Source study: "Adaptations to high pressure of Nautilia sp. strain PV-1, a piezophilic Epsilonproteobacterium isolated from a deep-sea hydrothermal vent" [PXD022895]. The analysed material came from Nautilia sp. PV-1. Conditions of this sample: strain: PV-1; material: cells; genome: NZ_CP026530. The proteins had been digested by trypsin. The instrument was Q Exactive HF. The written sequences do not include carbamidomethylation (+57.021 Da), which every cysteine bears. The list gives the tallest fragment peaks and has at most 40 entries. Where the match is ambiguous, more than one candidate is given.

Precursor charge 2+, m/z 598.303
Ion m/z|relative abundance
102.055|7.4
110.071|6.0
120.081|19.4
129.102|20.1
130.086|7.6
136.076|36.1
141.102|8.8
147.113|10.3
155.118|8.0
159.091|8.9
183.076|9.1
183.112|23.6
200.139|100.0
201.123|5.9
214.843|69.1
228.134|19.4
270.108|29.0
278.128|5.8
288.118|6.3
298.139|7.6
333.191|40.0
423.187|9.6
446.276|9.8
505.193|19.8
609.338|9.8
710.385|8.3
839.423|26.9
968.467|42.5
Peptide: NLEETYLWK (confidence 0.99)
Theoretical neutral mass: 1194.5921 Da
Share of listed intensity explained: 60%
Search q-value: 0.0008
Protein: Methionine--tRNA ligase (metG, B9L5J8)
Residues: 399-407
Ion assignments: 102.055 immonium E | 129.102 y1-H2O | 130.086 y1-NH3 | 136.076 immonium Y | 147.113 y1 | 159.091 immonium W | 200.139 a2 | 228.134 b2 | 333.191 y2 | 446.276 y3 | 609.338 y4 | 710.385 y5 | 839.423 y6 | 968.467 y7